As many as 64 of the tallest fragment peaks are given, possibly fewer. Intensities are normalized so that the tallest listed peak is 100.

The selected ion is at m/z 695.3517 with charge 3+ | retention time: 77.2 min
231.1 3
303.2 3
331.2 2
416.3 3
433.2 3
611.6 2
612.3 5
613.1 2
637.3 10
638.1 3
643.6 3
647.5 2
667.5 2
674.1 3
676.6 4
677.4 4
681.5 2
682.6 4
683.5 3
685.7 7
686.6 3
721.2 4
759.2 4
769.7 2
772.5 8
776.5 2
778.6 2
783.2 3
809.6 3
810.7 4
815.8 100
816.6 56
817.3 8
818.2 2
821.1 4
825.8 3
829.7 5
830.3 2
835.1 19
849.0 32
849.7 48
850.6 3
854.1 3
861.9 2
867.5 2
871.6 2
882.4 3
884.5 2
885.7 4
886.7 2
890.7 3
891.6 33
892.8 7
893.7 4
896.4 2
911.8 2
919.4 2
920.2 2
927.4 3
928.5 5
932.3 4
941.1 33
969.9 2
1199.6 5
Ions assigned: {"303.2": "y3", "416.3": "y4", "643.6": "y6", "682.6": "y12(2+)", "772.5": "y7", "778.6": "b13(2+)", "835.1": "b14(2+)", "884.5": "b7", "885.7": "y8", "886.7": "y8 isotope", "891.6": "b15(2+)", "928.5": "y16(2+)", "941.1": "b16(2+)", "1199.6": "b10"}
Candidates:
#1 VETIDYYGEEIENILVGK	90%
Modified residues: none | Elemental formula: C94H146N20O33 | Intensity explained: 25% | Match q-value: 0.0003 | Protein match: Phenylalanine--tRNA ligase beta subunit (pheT, Q189P6) | Species: Clostridioides difficile | Observed mass: 2083.033 Da | Order not shown by the fragments: V1-E2, T3-Y6, G8-E10, G17-K18

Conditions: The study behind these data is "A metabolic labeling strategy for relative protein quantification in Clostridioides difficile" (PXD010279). This one is from Clostridioides difficile 630. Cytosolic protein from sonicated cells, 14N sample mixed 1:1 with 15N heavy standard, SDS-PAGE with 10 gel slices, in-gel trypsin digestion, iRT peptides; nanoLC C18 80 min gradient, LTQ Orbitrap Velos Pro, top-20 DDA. Protease: trypsin. Data were collected with CID fragmentation on LTQ Orbitrap Velos. The fragment scans are low resolution (about ±0.5 m/z).